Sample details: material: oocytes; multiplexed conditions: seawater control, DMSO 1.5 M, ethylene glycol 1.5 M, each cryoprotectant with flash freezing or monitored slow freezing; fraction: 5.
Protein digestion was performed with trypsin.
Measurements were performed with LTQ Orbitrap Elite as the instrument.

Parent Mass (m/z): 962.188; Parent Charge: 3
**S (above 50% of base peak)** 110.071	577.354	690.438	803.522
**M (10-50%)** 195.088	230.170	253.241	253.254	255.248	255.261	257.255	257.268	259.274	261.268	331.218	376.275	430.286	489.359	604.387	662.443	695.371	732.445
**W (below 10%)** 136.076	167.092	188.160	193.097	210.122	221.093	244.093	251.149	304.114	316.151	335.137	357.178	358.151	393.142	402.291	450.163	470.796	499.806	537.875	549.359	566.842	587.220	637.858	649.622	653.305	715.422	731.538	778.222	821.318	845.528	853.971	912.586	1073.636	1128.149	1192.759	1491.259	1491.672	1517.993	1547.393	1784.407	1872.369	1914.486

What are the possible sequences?
1. [TMT6plex]-TVFIIHGYNDYATSDLIQDIK[TMT6plex] (0.99)

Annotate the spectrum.
110.071 -> Imm-H, 136.076 -> Imm-Y, 167.092 -> int. HG-28, 193.097 -> int. GY-28, 195.088 -> int. HG, 221.093 -> int. GY, 230.170 -> intact tag, 244.093 -> int. QD, 251.149 -> int. IH, 304.114 -> int. TSD, 316.151 -> int. SDL, 331.218 -> b1, 335.137 -> int. GYN, 357.178 -> int. IQD, 358.151 -> int. HGY, 376.275 -> y1, 393.142 -> int. YND, 402.291 -> a2, 430.286 -> b2, 450.163 -> int. GYND, 470.796 -> b6^2+, 489.359 -> y2, 549.359 -> a3, 577.354 -> b3, 604.387 -> y3, 637.858 -> b9^2+, 662.443 -> a4, 690.438 -> b4, 695.371 -> b10^2+, 715.422 -> y4-17, 732.445 -> y4, 803.522 -> b5, 845.528 -> y5, 1073.636 -> y7

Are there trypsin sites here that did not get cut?
Missed cleavages: none.

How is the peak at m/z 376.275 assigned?
The peak at m/z 376.275 is the ion y1, which here means the last residue (K), charge 1+.

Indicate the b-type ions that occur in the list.
b1, b2, b3, b4, b5, b6, b9 and b10.